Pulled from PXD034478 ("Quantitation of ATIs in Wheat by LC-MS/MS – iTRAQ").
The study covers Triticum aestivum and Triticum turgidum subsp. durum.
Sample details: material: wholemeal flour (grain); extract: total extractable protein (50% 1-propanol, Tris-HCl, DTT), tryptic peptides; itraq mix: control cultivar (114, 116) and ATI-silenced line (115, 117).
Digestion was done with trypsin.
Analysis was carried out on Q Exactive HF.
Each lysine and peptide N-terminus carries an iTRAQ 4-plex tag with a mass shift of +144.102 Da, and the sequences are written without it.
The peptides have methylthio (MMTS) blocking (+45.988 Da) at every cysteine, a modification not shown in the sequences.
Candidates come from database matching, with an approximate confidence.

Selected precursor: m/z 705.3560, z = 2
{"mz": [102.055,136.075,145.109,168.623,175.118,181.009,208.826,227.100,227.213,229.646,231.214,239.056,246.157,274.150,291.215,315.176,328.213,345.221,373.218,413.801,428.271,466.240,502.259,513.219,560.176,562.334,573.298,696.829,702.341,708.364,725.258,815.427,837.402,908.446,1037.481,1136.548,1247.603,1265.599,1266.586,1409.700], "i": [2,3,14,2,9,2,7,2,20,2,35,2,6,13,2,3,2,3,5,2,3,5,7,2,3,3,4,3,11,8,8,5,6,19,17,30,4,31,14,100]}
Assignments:
175.118: y1 +R
466.240: y3 +QY
708.364: y5 +LE
837.402: y6 +E
908.446: y7 +A
1037.481: y8 +E
1136.548: y9 +V
274.150: b1 +E
373.218: b2 +V
502.259: b3 +E
573.298: b4 +A
702.341: b5 +E
815.427: b6 +L
246.157: a1
345.221: a2
696.829: parent-NH3²⁺
1409.700: parent
102.055: immonium E
136.075: immonium Y
145.109: intact tag
Top hit: EVEAELEQYR [very strong]
Formula: C58[13C]3H96N15[15N]O22
Monoisotopic mass: 1408.6956 Da
Backbone bonds with an ion: 8 of 9
Measured neutral mass: 1408.697 Da